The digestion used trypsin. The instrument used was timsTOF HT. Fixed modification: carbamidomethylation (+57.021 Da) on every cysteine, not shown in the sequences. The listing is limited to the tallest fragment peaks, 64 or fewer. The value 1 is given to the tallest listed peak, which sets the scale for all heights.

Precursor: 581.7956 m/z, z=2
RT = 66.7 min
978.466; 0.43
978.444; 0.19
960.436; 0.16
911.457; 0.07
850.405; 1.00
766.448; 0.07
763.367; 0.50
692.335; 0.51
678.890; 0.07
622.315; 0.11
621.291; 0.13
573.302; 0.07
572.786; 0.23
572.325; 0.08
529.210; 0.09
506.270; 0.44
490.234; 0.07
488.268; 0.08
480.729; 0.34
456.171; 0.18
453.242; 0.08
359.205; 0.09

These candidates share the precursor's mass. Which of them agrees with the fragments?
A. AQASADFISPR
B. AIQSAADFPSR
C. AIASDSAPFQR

Option B. b and y ions matched to peaks: 1 for A, 7 for B and 1 for C.

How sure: 99%
Peak labels: 850.405 y8, 692.335 y6, 763.367 y7, 506.270 y4, 978.466 y9, 480.729 y9-H2O²⁺, 572.786 precursor-H2O²⁺, 960.436 y9-H2O, 621.291 y5, 359.205 y3, 453.242 b5-H2O, 488.268 y4-H2O